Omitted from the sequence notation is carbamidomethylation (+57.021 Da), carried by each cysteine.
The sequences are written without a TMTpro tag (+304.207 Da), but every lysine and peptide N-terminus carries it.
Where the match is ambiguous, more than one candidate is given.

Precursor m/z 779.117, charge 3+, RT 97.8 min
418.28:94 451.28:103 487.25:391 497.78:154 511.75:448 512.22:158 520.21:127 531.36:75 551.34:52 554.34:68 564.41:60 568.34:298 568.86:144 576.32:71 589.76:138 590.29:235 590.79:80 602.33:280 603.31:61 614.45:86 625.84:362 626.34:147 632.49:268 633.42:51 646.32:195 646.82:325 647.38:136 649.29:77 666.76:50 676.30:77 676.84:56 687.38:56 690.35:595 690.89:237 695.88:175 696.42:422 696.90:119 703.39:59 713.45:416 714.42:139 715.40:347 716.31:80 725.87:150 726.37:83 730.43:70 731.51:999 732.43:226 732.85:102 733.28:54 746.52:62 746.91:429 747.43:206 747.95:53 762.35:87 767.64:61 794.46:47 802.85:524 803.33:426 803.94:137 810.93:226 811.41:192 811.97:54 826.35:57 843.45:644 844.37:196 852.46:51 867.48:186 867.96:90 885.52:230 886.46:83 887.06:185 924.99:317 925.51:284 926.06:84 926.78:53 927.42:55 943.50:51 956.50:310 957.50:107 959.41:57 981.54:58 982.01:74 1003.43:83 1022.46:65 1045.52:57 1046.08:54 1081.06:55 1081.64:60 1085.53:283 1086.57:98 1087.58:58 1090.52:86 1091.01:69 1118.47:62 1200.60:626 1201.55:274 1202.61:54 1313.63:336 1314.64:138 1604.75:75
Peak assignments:
m/z 418.28: b(1)
m/z 487.25: y(4)
m/z 511.75: b(7)++
m/z 531.36: b(2)
m/z 568.34: b(8)++
m/z 602.33: y(5)
m/z 603.31: y(5) M+1
m/z 614.45: b(3)-H2O
m/z 625.84: b(9)++
m/z 632.49: b(3)
m/z 633.42: b(3) M+1
m/z 690.35: b(10)++
m/z 713.45: b(4)-H2O
m/z 714.42: b(4)-H2O M+1
m/z 715.40: y(6)
m/z 716.31: y(6) M+1
m/z 725.87: y(12)++
m/z 731.51: b(4)
m/z 732.43: b(4) M+1
m/z 746.91: b(11)++
m/z 802.85: y(14)++
m/z 810.93: b(12)++
m/z 843.45: y(7)
m/z 844.37: y(7) M+1
m/z 852.46: y(15)++
m/z 867.96: b(13)++
m/z 885.52: b(6)
m/z 886.46: b(6) M+1
m/z 924.99: b(14)++
m/z 956.50: y(8)
m/z 957.50: y(8) M+1
m/z 959.41: y(17)++
m/z 981.54: b(15)++
m/z 1045.52: b(16)++
m/z 1081.06: b(17)++
m/z 1085.53: y(9)
m/z 1086.57: y(9) M+1
m/z 1200.60: y(10)
m/z 1201.55: y(10) M+1
m/z 1313.63: y(11)
m/z 1314.64: y(11) M+1
m/z 1604.75: y(14)
Interpretation: ILTVPGHLDEIQLDIQAR
Conf.: 99%
Mods: only the fixed ones
Calculated mass: 2334.3232 Da
Matched intensity: 61%
Backbone bonds with an ion: 16 of 17
Residues the ladder does not order: P5-G6

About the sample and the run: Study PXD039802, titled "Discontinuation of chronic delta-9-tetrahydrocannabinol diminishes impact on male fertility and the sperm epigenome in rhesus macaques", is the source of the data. Species: Macaca mulatta. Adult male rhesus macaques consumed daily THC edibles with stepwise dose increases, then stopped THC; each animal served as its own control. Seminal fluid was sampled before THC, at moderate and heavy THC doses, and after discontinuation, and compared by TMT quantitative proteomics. Conditions of this sample: run type: fraction series; material: seminal fluid; mixed conditions: pre-THC, moderate THC, heavy THC and post-discontinuation samples plus pooled reference. Proteins were proteolysed with trypsin. Recorded on Orbitrap Fusion. Fragment m/z values are accurate only to about 0.5.